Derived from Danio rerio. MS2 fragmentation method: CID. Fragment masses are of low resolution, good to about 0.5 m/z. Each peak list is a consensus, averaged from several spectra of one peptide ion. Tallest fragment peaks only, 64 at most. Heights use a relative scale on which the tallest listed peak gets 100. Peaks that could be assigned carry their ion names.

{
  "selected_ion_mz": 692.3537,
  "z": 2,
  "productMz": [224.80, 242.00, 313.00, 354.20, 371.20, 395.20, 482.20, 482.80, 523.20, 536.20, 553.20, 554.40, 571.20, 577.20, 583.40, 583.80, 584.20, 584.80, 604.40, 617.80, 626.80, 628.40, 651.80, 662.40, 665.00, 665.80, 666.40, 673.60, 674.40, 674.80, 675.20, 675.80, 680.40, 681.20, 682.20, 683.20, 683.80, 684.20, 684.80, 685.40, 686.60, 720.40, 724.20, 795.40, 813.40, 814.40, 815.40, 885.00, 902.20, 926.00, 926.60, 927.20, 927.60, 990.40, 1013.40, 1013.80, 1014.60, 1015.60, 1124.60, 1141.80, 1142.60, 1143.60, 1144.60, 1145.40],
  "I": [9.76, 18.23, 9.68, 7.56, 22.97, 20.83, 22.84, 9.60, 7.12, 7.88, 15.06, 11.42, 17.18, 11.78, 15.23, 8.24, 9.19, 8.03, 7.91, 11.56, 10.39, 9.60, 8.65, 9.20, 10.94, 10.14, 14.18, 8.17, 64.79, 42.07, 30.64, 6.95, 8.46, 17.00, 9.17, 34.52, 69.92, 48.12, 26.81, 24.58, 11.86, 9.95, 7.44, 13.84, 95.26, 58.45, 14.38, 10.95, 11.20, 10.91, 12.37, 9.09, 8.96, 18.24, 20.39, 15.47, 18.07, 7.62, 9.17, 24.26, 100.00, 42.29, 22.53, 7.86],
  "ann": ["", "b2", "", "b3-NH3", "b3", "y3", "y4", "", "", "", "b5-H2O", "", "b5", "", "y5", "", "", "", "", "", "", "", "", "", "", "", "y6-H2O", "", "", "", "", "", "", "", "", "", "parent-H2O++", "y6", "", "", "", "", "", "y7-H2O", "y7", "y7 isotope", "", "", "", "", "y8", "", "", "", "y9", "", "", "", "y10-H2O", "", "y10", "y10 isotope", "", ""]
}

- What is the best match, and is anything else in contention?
  1) LQESIETTSTFK | 99%

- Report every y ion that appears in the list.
  y3, y4, y5, y6, y7, y8, y9 and y10.

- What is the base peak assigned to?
  At m/z 1142.60: y10, corresponding to the last 10 residues (ESIETTSTFK), charge 1+.

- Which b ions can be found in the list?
  b2, b3 and b5.